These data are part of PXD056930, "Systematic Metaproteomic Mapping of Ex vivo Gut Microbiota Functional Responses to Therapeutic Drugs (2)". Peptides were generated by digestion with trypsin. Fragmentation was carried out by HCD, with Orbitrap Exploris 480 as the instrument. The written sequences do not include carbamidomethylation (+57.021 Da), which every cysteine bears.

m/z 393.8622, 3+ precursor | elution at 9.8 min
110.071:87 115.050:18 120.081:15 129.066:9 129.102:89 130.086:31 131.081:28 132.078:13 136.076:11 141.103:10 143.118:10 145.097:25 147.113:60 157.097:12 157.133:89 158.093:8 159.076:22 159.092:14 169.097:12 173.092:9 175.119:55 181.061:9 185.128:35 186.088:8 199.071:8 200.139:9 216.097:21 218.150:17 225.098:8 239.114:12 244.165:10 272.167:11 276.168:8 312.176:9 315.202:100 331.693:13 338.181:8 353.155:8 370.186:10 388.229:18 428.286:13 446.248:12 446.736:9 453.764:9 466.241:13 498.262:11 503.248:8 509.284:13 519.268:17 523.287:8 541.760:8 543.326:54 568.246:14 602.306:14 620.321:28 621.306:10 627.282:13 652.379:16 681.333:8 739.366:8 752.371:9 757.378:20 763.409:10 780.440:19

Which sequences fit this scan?
PSTHHTMGGVR, 99%

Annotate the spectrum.
175.119 → y1
388.229 → y4
519.268 → y5
620.321 → y6
757.378 → y7
541.760 → y10^2
158.093 → y1-NH3
602.306 → y6-H2O
739.366 → y7-H2O
370.186 → y7-H2O^2
157.097 → a2
110.071 → immonium H